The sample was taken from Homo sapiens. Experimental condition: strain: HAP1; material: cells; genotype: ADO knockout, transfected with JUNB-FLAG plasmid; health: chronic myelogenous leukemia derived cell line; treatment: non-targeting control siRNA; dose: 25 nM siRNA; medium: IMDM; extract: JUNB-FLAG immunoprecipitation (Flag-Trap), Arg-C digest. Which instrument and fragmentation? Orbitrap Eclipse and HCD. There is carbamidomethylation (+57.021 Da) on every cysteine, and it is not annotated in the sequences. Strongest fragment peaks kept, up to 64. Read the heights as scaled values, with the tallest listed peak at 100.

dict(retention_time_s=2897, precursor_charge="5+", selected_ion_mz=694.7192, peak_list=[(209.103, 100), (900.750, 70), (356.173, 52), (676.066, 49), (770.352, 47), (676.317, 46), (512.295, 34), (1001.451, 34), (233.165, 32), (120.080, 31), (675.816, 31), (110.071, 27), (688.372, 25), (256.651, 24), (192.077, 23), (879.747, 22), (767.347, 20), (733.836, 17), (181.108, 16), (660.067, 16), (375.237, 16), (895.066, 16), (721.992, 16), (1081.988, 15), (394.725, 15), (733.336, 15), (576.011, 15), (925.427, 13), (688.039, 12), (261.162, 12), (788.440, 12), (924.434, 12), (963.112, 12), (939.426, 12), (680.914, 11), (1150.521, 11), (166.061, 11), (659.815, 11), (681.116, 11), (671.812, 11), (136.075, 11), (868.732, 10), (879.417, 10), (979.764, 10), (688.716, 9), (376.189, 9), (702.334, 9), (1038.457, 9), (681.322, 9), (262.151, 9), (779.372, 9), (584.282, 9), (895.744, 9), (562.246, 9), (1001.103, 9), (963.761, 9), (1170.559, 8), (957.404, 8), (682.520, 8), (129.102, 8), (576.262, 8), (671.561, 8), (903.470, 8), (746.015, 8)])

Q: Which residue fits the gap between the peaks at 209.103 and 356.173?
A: The observed gap, 147.070, agrees with the residue mass of phenylalanine (F), 147.068.

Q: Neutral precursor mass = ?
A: Evaluating 5 × (m/z − 1.00728) gives 3468.560 Da.

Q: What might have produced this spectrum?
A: {"AHFLDADPGFVHSDGTISHHDM(+15.99)YDYLHLSR": "secure, 99%"}

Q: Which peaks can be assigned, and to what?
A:
y2 262.151
y3 375.237
y4 512.295
y4++ 256.651
y6 788.440
y6++ 394.725
y7 903.470
y11++ 733.336
y17++ 1038.457
y18++ 1081.988
y19++ 1150.521
y19+++ 767.347
y23+++ 900.750
y26+++ 1001.103
b2 209.103
b3 356.173
b5 584.282
b7 770.352
b9 924.434
b11 1170.559
b18-H2O++ 925.427
a2 181.108
int FL-CO 233.165
int FL 261.162
int FLD 376.189
Imm-H 110.071
Imm-F 120.080
Imm-Y 136.075
y11++ 13C 733.836

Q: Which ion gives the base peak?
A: The ion at m/z 209.103 is b2, corresponding to the first 2 residues (AH), charge 1+.

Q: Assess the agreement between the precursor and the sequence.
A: Compared with the calculated m/z (694.7189), the error amounts to +0.4 ppm.